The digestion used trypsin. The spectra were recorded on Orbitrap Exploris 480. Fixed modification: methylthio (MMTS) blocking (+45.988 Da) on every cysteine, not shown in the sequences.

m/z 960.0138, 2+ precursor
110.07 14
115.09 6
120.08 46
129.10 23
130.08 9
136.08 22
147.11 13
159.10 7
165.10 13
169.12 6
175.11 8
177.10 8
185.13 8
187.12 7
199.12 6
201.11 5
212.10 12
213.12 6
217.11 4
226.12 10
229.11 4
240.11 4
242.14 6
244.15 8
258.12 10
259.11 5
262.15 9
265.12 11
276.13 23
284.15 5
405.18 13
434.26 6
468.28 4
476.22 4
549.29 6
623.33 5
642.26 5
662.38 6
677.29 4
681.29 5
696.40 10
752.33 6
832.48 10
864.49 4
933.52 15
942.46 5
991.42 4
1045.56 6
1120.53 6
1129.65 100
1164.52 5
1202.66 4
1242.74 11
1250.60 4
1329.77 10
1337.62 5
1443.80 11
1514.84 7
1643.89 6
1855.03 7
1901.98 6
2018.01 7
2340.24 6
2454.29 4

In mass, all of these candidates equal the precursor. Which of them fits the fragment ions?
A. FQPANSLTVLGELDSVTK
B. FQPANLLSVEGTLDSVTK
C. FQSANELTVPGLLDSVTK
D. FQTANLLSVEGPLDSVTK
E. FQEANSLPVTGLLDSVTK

Final answer: E, FQEANSLPVTGLLDSVTK. The matched b and y ions number 6 for A, 6 for B, 10 for C, 6 for D and 16 for E.

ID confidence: 0.99
Fragment matches: imm. F (120.08), y1 (147.11), b2-H2O (258.12), b2-NH3 (259.11), b2 (276.13), b3 (405.18), y4 (434.26), int. PVTGL (468.28), b4 (476.22), y5 (549.29), y6 (662.38), b6 (677.29), y8 (832.48), y9 (933.52), y11 (1129.65), y12 (1242.74), y13 (1329.77), y14 (1443.80), y15 (1514.84), y16 (1643.89)